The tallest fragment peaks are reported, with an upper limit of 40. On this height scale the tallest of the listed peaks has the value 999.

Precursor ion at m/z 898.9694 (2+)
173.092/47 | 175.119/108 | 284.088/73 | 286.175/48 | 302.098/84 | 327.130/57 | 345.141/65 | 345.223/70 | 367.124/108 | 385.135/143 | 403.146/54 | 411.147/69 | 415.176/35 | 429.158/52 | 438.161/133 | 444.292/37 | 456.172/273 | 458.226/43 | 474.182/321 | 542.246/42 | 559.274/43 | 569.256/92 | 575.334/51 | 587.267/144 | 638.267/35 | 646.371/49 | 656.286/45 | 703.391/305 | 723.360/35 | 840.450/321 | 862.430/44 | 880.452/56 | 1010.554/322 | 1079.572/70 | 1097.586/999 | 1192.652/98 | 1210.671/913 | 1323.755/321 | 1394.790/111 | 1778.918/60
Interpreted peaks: 175.119: y(1) +R, 345.223: y(3) +AV, 444.292: y(4) +V, 575.334: y(5) +M, 646.371: y(6) +A, 703.391: y(7) +G, 840.450: y(8) +H, 1010.554: y(10) +LG, 1097.586: y(11) +S, 1210.671: y(12) +L, 1323.755: y(13) +I, 1394.790: y(14) +A, 302.098: b(3) +EGD, 403.146: b(4) +T, 474.182: b(5) +A, 587.267: b(6) +I, 880.452: y(9)-NH3, 1079.572: y(11)-H2O, 1192.652: y(12)-H2O, 284.088: b(3)-H2O, 385.135: b(4)-H2O, 456.172: b(5)-H2O, 569.256: b(6)-H2O, 559.274: a(6), 173.092: internal-TA, 286.175: internal-TAI, 345.141: internal-GDTA
Possible peptides:
#1 EGDTAILSLGHGAMVAVR, confident
Formula: C76H129N23O25S | Explained intensity: 87% | Bond coverage: 13 of 17 | Measured neutral mass: 1795.924 Da

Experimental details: The digestion used trypsin. For these measurements the instrument was Orbitrap Fusion Lumos.